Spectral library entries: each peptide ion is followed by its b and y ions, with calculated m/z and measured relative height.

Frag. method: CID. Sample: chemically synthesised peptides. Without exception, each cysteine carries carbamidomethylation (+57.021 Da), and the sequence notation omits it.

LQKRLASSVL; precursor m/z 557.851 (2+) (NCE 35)
231.170 / 0.030 [y2]; 242.150 / 0.110 [b2]; 355.737 / 0.040 [b6^2+]; 399.253 / 0.080 [b7^2+]; 405.234 / 0.090 [y4]; 437.279 / 0.060 [y8^2+]; 442.769 / 0.090 [b8^2+]; 492.303 / 1.000 [b9^2+]; 501.309 / 0.160 [y9^2+]; 526.346 / 0.070 [b4]
639.430 / 0.060 [b5]; 710.467 / 0.200 [b6]; 745.457 / 0.070 [y7]; 797.499 / 0.060 [b7]; 873.552 / 0.150 [y8]; 884.531 / 0.040 [b8]; 983.600 / 0.030 [b9]; 1001.610 / 0.010 [y9]

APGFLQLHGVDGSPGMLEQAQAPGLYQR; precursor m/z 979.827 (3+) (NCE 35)
303.178 / 0.020 [y2]; 466.241 / 0.080 [y3]; 566.299 / 0.010 [y10^2+]; 579.325 / 0.020 [y4]; 630.820 / 0.010 [y11^2+]; 636.346 / 0.030 [y5]; 640.325 / 0.010 [b13^2+]; 687.362 / 0.010 [y12^2+]; 717.362 / 0.010 [b15^2+]; 727.414 / 0.020 [b7]
733.399 / 0.930 [y6]; 752.882 / 0.010 [y13^2+]; 781.393 / 0.010 [y14^2+]; 782.882 / 0.050 [b16^2+]; 804.436 / 0.330 [y7]; 829.920 / 0.280 [y15^2+]; 839.424 / 0.090 [b17^2+]; 864.473 / 0.030 [b8]; 873.436 / 0.030 [y16^2+]; 901.946 / 0.050 [y17^2+]
903.946 / 0.140 [b18^2+]; 921.494 / 0.010 [b9]; 932.495 / 0.250 [y8]; 959.460 / 0.120 [y18^2+]; 967.975 / 0.230 [b19^2+]; 1003.532 / 0.310 [y9]; 1020.562 / 0.050 [b10]; 1037.505 / 0.020 [y20^2+]; 1067.523 / 0.400 [b21^2+]; 1103.042 / 1.000 [b22^2+]
1106.034 / 0.020 [y21^2+]; 1131.591 / 0.100 [y10]; 1135.589 / 0.060 [b11]; 1151.568 / 0.020 [b23^2+]; 1162.576 / 0.020 [y22^2+]; 1180.079 / 0.010 [b24^2+]; 1192.611 / 0.030 [b12]; 1226.605 / 0.030 [y23^2+]; 1236.621 / 0.170 [b25^2+]; 1260.633 / 0.100 [y11]
1279.643 / 0.150 [b13]; 1283.148 / 0.030 [y24^2+]; 1318.152 / 0.050 [b26^2+]; 1356.682 / 0.010 [y25^2+]; 1373.717 / 0.060 [y12]; 1382.182 / 0.050 [b27^2+]; 1433.717 / 0.020 [b15]; 1564.758 / 0.020 [b16]; 1658.832 / 0.010 [y15]; 1677.842 / 0.020 [b17]
1806.884 / 0.020 [b18]

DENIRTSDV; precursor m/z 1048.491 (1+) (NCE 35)
359.120 / 0.020 [b3]; 472.204 / 0.010 [b4]; 577.294 / 0.010 [y5]; 628.305 / 0.060 [b5]; 690.378 / 0.020 [y6]; 729.353 / 0.020 [b6]; 804.421 / 0.180 [y7]; 816.385 / 0.170 [b7]; 931.412 / 1.000 [b8]; 933.464 / 0.660 [y8]

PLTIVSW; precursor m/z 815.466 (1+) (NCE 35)
292.129 / 0.050 [y2]; 312.192 / 0.210 [b3]; 391.198 / 0.020 [y3]; 425.276 / 0.450 [b4]; 504.282 / 0.030 [y4]; 524.344 / 1.000 [b5]; 605.329 / 0.050 [y5]; 611.376 / 0.590 [b6]; 718.413 / 0.010 [y6]

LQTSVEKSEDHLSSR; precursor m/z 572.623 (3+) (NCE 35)
242.150 / 0.140 [b2]; 262.151 / 0.010 [y2]; 300.167 / 0.080 [y5^2+]; 343.198 / 0.030 [b3]; 349.183 / 0.080 [y3]; 357.680 / 0.050 [y6^2+]; 462.267 / 0.080 [y4]; 465.717 / 0.050 [y8^2+]; 529.298 / 0.160 [b5]; 529.765 / 0.150 [y9^2+]
559.272 / 0.020 [b10^2+]; 594.286 / 0.090 [y10^2+]; 599.326 / 0.110 [y5]; 627.802 / 0.040 [b11^2+]; 643.820 / 0.110 [y11^2+]; 658.341 / 0.010 [b6]; 684.344 / 0.030 [b12^2+]; 687.336 / 0.400 [y12^2+]; 714.353 / 0.030 [y6]; 727.860 / 0.070 [b13^2+]
737.860 / 1.000 [y13^2+]; 771.376 / 0.010 [b14^2+]; 786.436 / 0.010 [b7]; 801.890 / 0.100 [y14^2+]; 930.428 / 0.060 [y8]; 1002.510 / 0.020 [b9]; 1117.537 / 0.020 [b10]

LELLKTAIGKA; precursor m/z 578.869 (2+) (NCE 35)
218.150 / 0.079 [y2]; 243.134 / 0.342 [b2]; 275.171 / 0.263 [y3]; 299.202 / 0.132 [b5^2+]; 344.721 / 0.026 [y7^2+]; 356.218 / 0.342 [b3]; 388.255 / 0.158 [y4]; 401.263 / 0.053 [y8^2+]; 441.787 / 0.079 [b8^2+]; 457.805 / 0.737 [y9^2+]
459.293 / 0.184 [y5]; 469.302 / 0.290 [b4]; 470.297 / 0.105 [b9^2+]; 522.327 / 0.263 [y10^2+]; 534.345 / 1.000 [b10^2+]; 560.340 / 0.710 [y6]; 597.397 / 0.053 [b5]; 688.435 / 0.895 [y7]; 698.445 / 0.132 [b6]; 769.482 / 0.211 [b7]
801.519 / 0.684 [y8]; 882.566 / 0.421 [b8]; 914.603 / 0.447 [y9]; 939.587 / 0.237 [b9]

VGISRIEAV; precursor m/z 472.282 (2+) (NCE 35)
157.097 / 0.050 [b2]; 189.123 / 0.350 [y2]; 270.181 / 0.080 [b3]; 318.166 / 0.060 [y3]; 357.213 / 0.110 [b4]; 378.224 / 0.080 [b7^2+]; 394.237 / 0.310 [y7^2+]; 413.743 / 1.000 [b8^2+]; 422.748 / 0.090 [y8^2+]; 431.250 / 0.070 [y4]
513.314 / 0.140 [b5]; 587.351 / 0.110 [y5]; 626.398 / 0.250 [b6]; 674.383 / 0.620 [y6]; 755.441 / 0.780 [b7]; 787.467 / 0.200 [y7]; 826.478 / 0.450 [b8]; 844.489 / 0.280 [y8]

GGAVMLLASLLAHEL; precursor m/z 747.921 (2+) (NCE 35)
261.145 / 0.020 [y2]; 285.156 / 0.020 [b4]; 391.724 / 0.020 [y7^2+]; 398.203 / 0.110 [y3]; 416.196 / 0.030 [b5]; 427.243 / 0.010 [y8^2+]; 469.241 / 0.150 [y4]; 483.785 / 0.030 [y9^2+]; 529.280 / 0.060 [b6]; 540.327 / 0.040 [y10^2+]
582.325 / 0.280 [y5]; 605.847 / 0.060 [y11^2+]; 617.852 / 0.300 [b13^2+]; 642.364 / 0.110 [b7]; 655.381 / 0.120 [y12^2+]; 682.374 / 1.000 [b14^2+]; 690.900 / 0.110 [y13^2+]; 695.409 / 0.120 [y6]; 713.401 / 0.130 [b8]; 719.410 / 0.750 [y14^2+]
782.441 / 0.150 [y7]; 800.433 / 0.040 [b9]; 853.478 / 0.110 [y8]; 913.518 / 0.120 [b10]; 966.562 / 0.050 [y9]; 1026.602 / 0.140 [b11]; 1079.646 / 0.070 [y10]; 1097.639 / 0.090 [b12]; 1210.686 / 0.020 [y11]; 1234.698 / 0.150 [b13]
1363.740 / 0.030 [b14]

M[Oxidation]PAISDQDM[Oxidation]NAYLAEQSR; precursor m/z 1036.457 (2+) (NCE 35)
316.133 / 0.091 [b3]; 390.210 / 0.273 [y3]; 429.217 / 0.318 [b4]; 516.249 / 0.182 [b5]; 519.252 / 0.545 [y4]; 590.289 / 0.773 [y5]; 599.780 / 0.045 [y10^2+]; 631.276 / 0.364 [b6]; 703.373 / 0.864 [y6]; 721.322 / 0.091 [y12^2+]
759.334 / 0.136 [b7]; 778.836 / 0.091 [y13^2+]; 822.352 / 0.364 [y14^2+]; 866.437 / 0.727 [y7]; 874.361 / 0.318 [b8]; 878.894 / 0.273 [y15^2+]; 914.413 / 0.364 [y16^2+]; 937.474 / 0.409 [y8]; 1021.396 / 0.091 [b9]; 1051.517 / 0.273 [y9]
1135.439 / 0.136 [b10]; 1198.552 / 0.409 [y10]; 1206.477 / 0.136 [b11]; 1313.579 / 0.545 [y11]; 1369.540 / 0.182 [b12]; 1441.638 / 0.545 [y12]; 1482.624 / 0.136 [b13]; 1553.661 / 0.136 [b14]; 1556.665 / 0.864 [y13]; 1643.697 / 1.000 [y14]
1682.704 / 0.091 [b15]; 1756.781 / 0.182 [y15]; 1810.762 / 0.136 [b16]

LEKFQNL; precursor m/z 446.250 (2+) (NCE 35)
132.102 / 0.030 [y1]; 243.134 / 0.450 [b2]; 246.145 / 0.140 [y2]; 371.229 / 0.050 [b3]; 374.203 / 0.030 [y3]; 380.703 / 0.180 [b6^2+]; 389.708 / 0.030 [y6^2+]; 518.297 / 0.060 [b4]; 521.272 / 0.090 [y4]; 646.356 / 0.240 [b5]
649.367 / 1.000 [y5]; 760.399 / 0.150 [b6]; 778.409 / 0.180 [y6]

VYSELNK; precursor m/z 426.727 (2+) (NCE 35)
261.156 / 0.010 [y2]; 263.139 / 0.340 [b2]; 350.171 / 0.030 [b3]; 374.240 / 0.020 [y3]; 479.214 / 0.010 [b4]; 503.282 / 0.030 [y4]; 590.314 / 1.000 [y5]; 592.298 / 0.020 [b5]; 753.378 / 0.110 [y6]

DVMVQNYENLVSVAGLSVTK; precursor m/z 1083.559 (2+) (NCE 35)
346.143 / 0.040 [b3]; 347.229 / 0.040 [y3]; 434.261 / 0.230 [y4]; 445.212 / 0.060 [b4]; 547.345 / 0.050 [y5]; 573.270 / 0.020 [b5]; 604.366 / 0.290 [y6]; 658.875 / 0.010 [y13^2+]; 675.404 / 0.580 [y7]; 687.313 / 0.020 [b6]
774.472 / 0.120 [y8]; 850.376 / 0.090 [b7]; 861.504 / 1.000 [y9]; 910.991 / 0.110 [y17^2+]; 960.572 / 0.280 [y10]; 976.512 / 0.070 [y18^2+]; 979.419 / 0.050 [b8]; 1026.046 / 0.030 [y19^2+]; 1073.656 / 0.080 [y11]; 1093.462 / 0.020 [b9]
1187.699 / 0.200 [y12]; 1206.546 / 0.180 [b10]; 1305.614 / 0.350 [b11]; 1316.742 / 0.240 [y13]; 1392.646 / 0.060 [b12]; 1479.805 / 0.130 [y14]; 1491.715 / 0.100 [b13]; 1562.752 / 0.130 [b14]; 1593.848 / 0.140 [y15]; 1619.773 / 0.020 [b15]
1721.907 / 0.110 [y16]; 1732.857 / 0.080 [b16]; 1819.890 / 0.030 [b17]; 1820.975 / 0.040 [y17]

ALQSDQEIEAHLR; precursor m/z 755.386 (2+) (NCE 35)
288.203 / 0.157 [y2]; 313.187 / 0.145 [b3]; 369.716 / 0.024 [y6^2+]; 400.219 / 0.060 [b4]; 425.262 / 0.590 [y3]; 434.238 / 0.012 [y7^2+]; 496.299 / 0.795 [y4]; 498.267 / 0.060 [y8^2+]; 515.246 / 0.157 [b5]; 555.781 / 0.108 [y9^2+]
599.297 / 0.205 [y10^2+]; 611.789 / 0.024 [b11^2+]; 625.342 / 1.000 [y5]; 643.305 / 0.084 [b6]; 663.326 / 0.566 [y11^2+]; 668.331 / 0.096 [b12^2+]; 719.868 / 0.241 [y12^2+]; 738.426 / 0.843 [y6]; 772.347 / 0.133 [b7]; 867.468 / 0.518 [y7]
885.431 / 0.181 [b8]; 995.527 / 0.879 [y8]; 1014.474 / 0.205 [b9]; 1085.511 / 0.157 [b10]; 1110.554 / 0.313 [y9]; 1197.586 / 0.879 [y10]; 1222.570 / 0.241 [b11]; 1325.644 / 0.145 [y11]; 1335.654 / 0.241 [b12]

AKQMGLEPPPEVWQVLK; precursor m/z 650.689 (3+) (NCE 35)
260.197 / 0.010 [y2]; 428.223 / 0.040 [b8^2+]; 459.238 / 0.020 [b4]; 476.750 / 0.040 [b9^2+]; 487.324 / 0.020 [y4]; 525.276 / 0.010 [b10^2+]; 548.313 / 0.140 [y9^2+]; 589.797 / 0.020 [b11^2+]; 596.840 / 1.000 [y10^2+]; 629.344 / 0.200 [b6]
639.332 / 0.040 [b12^2+]; 661.361 / 0.040 [y11^2+]; 673.403 / 0.050 [y5]; 746.414 / 0.030 [y13^2+]; 758.387 / 0.350 [b7]; 772.472 / 0.030 [y6]; 811.934 / 0.020 [y14^2+]; 845.935 / 0.020 [b15^2+]; 855.439 / 0.030 [b8]; 875.963 / 0.060 [y15^2+]
901.514 / 0.020 [y7]; 902.477 / 0.050 [b16^2+]; 998.567 / 0.080 [y8]; 1095.620 / 0.040 [y9]; 1192.672 / 0.020 [y10]